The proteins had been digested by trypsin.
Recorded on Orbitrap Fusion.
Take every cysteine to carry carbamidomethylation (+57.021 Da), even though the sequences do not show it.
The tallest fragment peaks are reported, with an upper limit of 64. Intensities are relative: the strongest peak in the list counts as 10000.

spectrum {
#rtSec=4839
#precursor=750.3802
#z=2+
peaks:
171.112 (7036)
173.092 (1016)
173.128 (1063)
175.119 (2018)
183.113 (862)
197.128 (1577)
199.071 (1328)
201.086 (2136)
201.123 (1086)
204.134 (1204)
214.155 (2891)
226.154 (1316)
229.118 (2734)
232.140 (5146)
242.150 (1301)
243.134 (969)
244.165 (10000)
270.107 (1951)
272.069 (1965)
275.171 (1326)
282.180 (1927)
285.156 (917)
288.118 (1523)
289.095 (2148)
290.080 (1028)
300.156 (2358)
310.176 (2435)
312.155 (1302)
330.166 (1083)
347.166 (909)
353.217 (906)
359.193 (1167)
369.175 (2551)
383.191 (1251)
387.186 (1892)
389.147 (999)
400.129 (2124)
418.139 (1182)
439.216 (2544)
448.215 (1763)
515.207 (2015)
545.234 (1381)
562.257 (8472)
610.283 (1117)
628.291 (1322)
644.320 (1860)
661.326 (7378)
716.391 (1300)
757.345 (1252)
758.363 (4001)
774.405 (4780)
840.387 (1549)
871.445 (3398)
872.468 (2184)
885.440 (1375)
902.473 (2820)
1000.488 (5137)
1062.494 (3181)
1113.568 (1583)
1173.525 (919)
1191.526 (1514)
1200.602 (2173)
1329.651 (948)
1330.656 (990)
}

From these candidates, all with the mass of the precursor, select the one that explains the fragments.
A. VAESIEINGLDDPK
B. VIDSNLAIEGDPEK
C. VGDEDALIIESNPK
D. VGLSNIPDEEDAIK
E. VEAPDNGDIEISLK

(A)

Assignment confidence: 0.99
Annotated peaks:
  244.165 y2
  171.112 b2
  1000.488 y9
  758.363 y7
  871.445 y8
  369.175 b4-H2O
  300.156 b3
  1200.602 y11
  270.107 internal-AES-H2O
  387.186 b4
  644.320 y6
  1113.568 y10
  288.118 internal-AES
  226.154 y2-H2O
  312.155 internal-ESI-H2O
  359.193 y3
  330.166 internal-ESI
  1330.656 y12 M+1
  1329.651 y12
  285.156 internal-ING